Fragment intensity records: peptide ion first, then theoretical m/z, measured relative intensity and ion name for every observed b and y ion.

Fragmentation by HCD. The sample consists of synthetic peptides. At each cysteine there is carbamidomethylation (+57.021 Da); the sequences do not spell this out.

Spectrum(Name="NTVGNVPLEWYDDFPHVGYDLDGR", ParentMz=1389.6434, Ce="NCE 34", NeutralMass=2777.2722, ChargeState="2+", mz_array=[175.119, 216.098, 232.140, 315.166, 347.167, 372.188, 460.251, 486.231, 575.278, 585.299, 795.363, 894.432, 1031.490, 1097.497, 1128.543, 1275.612], intensity_array=[55, 37, 70, 15, 15, 15, 28, 30, 15, 43, 100, 29, 18, 26, 83, 76], annotation=["y1", "b2", "y2", "b3", "y3", "b4", "y4", "b5", "y5", "b6", "y7", "y8", "y9", "y18^2+", "y10", "y11"])

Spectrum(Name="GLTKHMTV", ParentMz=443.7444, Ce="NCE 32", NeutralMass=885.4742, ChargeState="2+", mz_array=[110.071, 118.086, 171.113, 219.134, 269.161, 272.160, 334.681, 358.692, 385.205, 400.255, 415.234, 487.233, 537.314, 615.328, 668.355, 716.376, 769.403], intensity_array=[37, 43, 62, 100, 17, 10, 10, 28, 35, 8, 17, 63, 52, 28, 48, 90, 15], annotation=["imm. H", "y1", "b2", "y2", "b5^2+", "b3", "b6^2+", "y6^2+", "b7^2+", "b4", "y7^2+", "y4", "b5", "y5", "b6", "y6", "b7"])

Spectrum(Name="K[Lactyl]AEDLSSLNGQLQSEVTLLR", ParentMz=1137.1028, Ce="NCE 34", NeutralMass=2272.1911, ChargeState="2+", mz_array=[175.119, 288.203, 401.203, 502.335, 516.230, 601.403, 817.478, 945.536, 1058.620, 1243.700, 1357.743, 1470.828, 1557.859, 1644.891], intensity_array=[100, 18, 18, 17, 32, 11, 19, 28, 22, 51, 52, 15, 25, 34], annotation=["y1", "y2", "b3", "y4", "b4", "y5", "y7", "y8", "y9", "y11", "y12", "y13", "y14", "y15"])

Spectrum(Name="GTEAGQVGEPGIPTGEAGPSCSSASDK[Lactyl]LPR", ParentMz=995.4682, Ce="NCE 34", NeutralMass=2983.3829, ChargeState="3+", mz_array=[159.076, 175.119, 272.172, 288.119, 359.156, 385.256, 416.178, 544.236, 585.372, 643.305, 700.399, 717.338, 787.431, 829.369, 858.468, 945.500, 1032.532, 1096.527, 1193.580, 1221.084, 1433.669, 1464.188, 1690.770], intensity_array=[7, 30, 100, 16, 12, 27, 8, 7, 65, 20, 19, 40, 44, 23, 48, 37, 83, 43, 22, 40, 84, 27, 8], annotation=["b2", "y1", "y2", "b3", "b4", "y3", "b5", "b6", "y4", "b7", "y5", "y13^2+", "y6", "b9", "y7", "y8", "y9", "b12", "b13", "y24^2+", "y13", "y29^2+", "y16"])

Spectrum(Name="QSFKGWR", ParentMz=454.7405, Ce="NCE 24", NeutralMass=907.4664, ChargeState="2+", mz_array=[175.119, 216.098, 273.661, 347.195, 361.198, 363.166, 390.711, 418.220, 546.315, 693.383, 734.362, 780.415], intensity_array=[14, 15, 9, 16, 8, 6, 25, 100, 33, 45, 2, 16], annotation=["y1", "b2", "y4^2+", "y5^2+", "y2", "b3", "y6^2+", "y3", "y4", "y5", "b6", "y6"])

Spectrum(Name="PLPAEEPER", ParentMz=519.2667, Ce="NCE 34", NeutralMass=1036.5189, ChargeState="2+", mz_array=[175.119, 211.144, 304.162, 308.197, 379.234, 401.214, 414.198, 470.740, 530.257, 659.299, 730.337, 827.389, 940.473], intensity_array=[8, 14, 1, 1, 1, 16, 42, 1, 12, 23, 31, 100, 3], annotation=["y1", "b2", "y2", "b3", "b4", "y3", "y7^2+", "y8^2+", "y4", "y5", "y6", "y7", "y8"])

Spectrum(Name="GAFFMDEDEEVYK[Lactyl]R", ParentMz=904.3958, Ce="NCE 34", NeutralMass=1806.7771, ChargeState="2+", mz_array=[175.119, 276.134, 375.235, 423.203, 538.298, 637.367, 766.409, 895.452, 1010.479, 1139.521, 1254.548, 1385.589, 1532.657], intensity_array=[44, 54, 17, 9, 32, 27, 26, 39, 33, 49, 100, 80, 25], annotation=["y1", "b3", "y2", "b4", "y3", "y4", "y5", "y6", "y7", "y8", "y9", "y10", "y11"])

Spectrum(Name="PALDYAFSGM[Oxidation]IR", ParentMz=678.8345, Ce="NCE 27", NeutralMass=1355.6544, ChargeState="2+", mz_array=[169.097, 175.119, 282.181, 288.203, 397.208, 480.734, 492.260, 560.271, 579.292, 631.309, 726.360, 778.377, 797.397, 865.409, 960.461, 1075.488, 1188.572, 1259.609], intensity_array=[99, 6, 40, 2, 82, 3, 25, 30, 48, 22, 84, 10, 100, 3, 76, 91, 79, 33], annotation=["b2", "y1", "b3", "y2", "b4", "y8^2+", "y4", "b5", "y5", "b6", "y6", "b7", "y7", "b8", "y8", "y9", "y10", "y11"])

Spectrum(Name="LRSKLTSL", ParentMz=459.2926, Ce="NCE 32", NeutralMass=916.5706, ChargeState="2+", mz_array=[132.102, 219.134, 243.163, 270.192, 299.705, 320.182, 350.229, 357.224, 393.745, 402.751, 433.266, 485.319, 598.404, 648.393, 699.451, 786.483, 804.494], intensity_array=[37, 100, 1, 13, 9, 14, 35, 6, 38, 95, 3, 49, 62, 6, 41, 11, 23], annotation=["y1", "y2", "b4^2+", "b2", "b5^2+", "y3", "b6^2+", "b3", "b7^2+", "y7^2+", "y4", "b4", "b5", "y6", "b6", "b7", "y7"])

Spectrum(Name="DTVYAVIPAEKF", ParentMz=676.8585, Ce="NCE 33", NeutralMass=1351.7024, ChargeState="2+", mz_array=[166.086, 217.082, 294.181, 316.150, 423.224, 479.214, 494.261, 550.251, 591.314, 649.319, 704.398, 803.466, 874.503, 1037.567], intensity_array=[6, 32, 26, 24, 10, 8, 4, 12, 100, 5, 18, 9, 14, 14], annotation=["y1", "b2", "y2", "b3", "y3", "b4", "y4", "b5", "y5", "b6", "y6", "y7", "y8", "y9"])

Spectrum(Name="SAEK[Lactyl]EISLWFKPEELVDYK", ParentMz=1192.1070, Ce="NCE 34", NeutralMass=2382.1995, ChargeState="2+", mz_array=[147.113, 159.076, 288.119, 310.176, 425.203, 488.235, 524.271, 617.278, 637.356, 730.362, 766.398, 817.394, 930.475, 930.478, 992.494, 1116.557, 1120.589, 1267.657, 1453.736, 1653.852, 1766.936], intensity_array=[40, 11, 17, 83, 43, 39, 13, 51, 15, 13, 13, 18, 15, 15, 100, 9, 29, 27, 28, 20, 5], annotation=["y1", "b2", "b3", "y2", "y3", "b4", "y4", "b5", "y5", "b6", "y6", "b7", "b15^2+", "b8", "y8", "b9", "y9", "y10", "y11", "y13", "y14"])

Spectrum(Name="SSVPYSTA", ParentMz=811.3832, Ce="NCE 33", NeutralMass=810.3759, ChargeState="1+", mz_array=[175.071, 191.103, 274.140, 278.135, 371.193, 441.198, 534.256, 538.251, 637.319], intensity_array=[3, 9, 4, 13, 8, 7, 2, 100, 6], annotation=["b2", "y2", "b3", "y3", "b4", "y4", "b5", "y5", "y6"])